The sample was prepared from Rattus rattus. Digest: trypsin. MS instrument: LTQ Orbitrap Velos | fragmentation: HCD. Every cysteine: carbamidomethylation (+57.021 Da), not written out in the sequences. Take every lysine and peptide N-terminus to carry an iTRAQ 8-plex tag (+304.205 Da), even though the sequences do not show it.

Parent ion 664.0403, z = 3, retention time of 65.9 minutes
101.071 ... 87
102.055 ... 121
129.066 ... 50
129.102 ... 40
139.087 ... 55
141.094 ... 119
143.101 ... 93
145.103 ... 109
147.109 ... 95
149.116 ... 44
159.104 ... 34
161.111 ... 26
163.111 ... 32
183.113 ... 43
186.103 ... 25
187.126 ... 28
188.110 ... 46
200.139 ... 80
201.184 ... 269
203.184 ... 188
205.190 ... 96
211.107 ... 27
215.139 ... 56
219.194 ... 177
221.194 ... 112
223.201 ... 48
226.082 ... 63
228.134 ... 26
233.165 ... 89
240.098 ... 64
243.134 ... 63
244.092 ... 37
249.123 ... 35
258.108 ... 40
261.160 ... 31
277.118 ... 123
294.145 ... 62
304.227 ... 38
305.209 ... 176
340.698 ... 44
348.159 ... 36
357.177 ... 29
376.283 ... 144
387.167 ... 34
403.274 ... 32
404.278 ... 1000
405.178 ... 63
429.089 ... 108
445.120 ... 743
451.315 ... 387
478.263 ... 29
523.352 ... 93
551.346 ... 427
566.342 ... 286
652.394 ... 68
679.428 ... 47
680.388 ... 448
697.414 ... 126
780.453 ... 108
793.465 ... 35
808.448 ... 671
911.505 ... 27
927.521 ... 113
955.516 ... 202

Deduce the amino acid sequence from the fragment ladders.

The 3+ precursor at m/z 664.0403 corresponds to a neutral mass of 1989.099 Da.

The y series goes from the C-terminus, and its starting value is water plus a proton (19.018):
y1 451.315: +432.297 = K(+304.21)
y2 566.342: +115.027 = D
y3 679.428: +113.086 = L/I
y4 793.465: +114.037 = N
Gap between the last y ion and the whole peptide (MH+): 1196.64 = unidentified residues

b series read N-terminus first; origin at a proton (1.007):
b1 404.278: +403.271 = V with the terminal +304.21
b2 551.346: +147.068 = F
b3 680.388: +129.042 = E
b4 808.448: +128.060 = Q
b5 955.516: +147.068 = F

Between the cleavages of b 955.516 and y 793.465, by the precursor mass: 242.13 = possibly E + L/I (order not shown)

The steps fix VFEQF(242.13 Da)NLDK, where a mass stands for residues that they leave open. L stands for leucine or isoleucine, which have the same mass.

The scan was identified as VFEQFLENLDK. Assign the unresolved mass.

- LE: calculated 242.127, observed 242.13
Whole peptide: calculated 1989.103 Da, measured 1989.099.

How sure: secure, 99%
Fragment ions:
| m/z | ion |
|---|---|
| 101.07 | imm. Q |
| 102.06 | imm. E |
| 200.14 | int. NL-CO |
| 215.14 | int. LE-CO |
| 226.08 | int. EN-H2O |
| 228.13 | int. NL |
| 233.17 | int. FL-CO |
| 240.10 | int. EQ-H2O |
| 243.13 | int. LE |
| 244.09 | int. EN |
| 249.12 | int. FE-CO |
| 258.11 | int. EQ |
| 261.16 | int. FL |
| 277.12 | int. FE |
| 305.21 | tag ion |
| 357.18 | int. LEN |
| 376.28 | a1 |
| 387.17 | int. FEQ-H2O |
| 404.28 | b1 |
| 405.18 | int. FEQ |
| 451.32 | y1 |
| 523.35 | a2 |
| 551.35 | b2 |
| 566.34 | y2 |
| 652.39 | a3 |
| 679.43 | y3 |
| 680.39 | b3 |
| 780.45 | a4 |
| 793.47 | y4 |
| 808.45 | b4 |
| 927.52 | a5 |
| 955.52 | b5 |